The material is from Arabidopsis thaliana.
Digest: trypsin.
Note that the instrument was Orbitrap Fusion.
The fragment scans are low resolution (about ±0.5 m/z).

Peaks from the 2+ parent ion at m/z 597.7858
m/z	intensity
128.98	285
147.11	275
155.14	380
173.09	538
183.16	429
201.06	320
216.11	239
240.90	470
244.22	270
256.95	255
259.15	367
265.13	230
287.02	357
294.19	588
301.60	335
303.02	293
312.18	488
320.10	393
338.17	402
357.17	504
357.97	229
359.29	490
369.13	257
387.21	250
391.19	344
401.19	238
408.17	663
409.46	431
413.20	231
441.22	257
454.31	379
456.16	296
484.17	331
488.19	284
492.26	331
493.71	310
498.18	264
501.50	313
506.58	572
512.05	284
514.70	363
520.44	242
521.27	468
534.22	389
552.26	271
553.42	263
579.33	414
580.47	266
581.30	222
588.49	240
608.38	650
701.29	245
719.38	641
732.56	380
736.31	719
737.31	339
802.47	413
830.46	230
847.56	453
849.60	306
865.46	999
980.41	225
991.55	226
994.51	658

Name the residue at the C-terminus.
That is lysine (K).

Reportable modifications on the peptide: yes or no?
None to report.

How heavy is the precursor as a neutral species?
Multiplying (m/z − 1.00728) by 2 gives a neutral mass of 1193.557 Da.

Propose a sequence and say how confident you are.
EAEEQSINFK
Confidence: firm

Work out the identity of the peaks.
m/z 147.11: y1
m/z 173.09: a2
m/z 201.06: b2
m/z 294.19: y2
m/z 408.17: y3
m/z 441.22: b4-H2O
m/z 521.27: y4
m/z 608.38: y5
m/z 736.31: y6
m/z 737.31: y6 isotope
m/z 865.46: y7
m/z 994.51: y8

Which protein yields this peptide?
Pentatricopeptide repeat-containing protein At2g15820, chloroplastic (OTP51, Q9XIL5), residues 823 to 832; number of other genes with the same peptide: 2.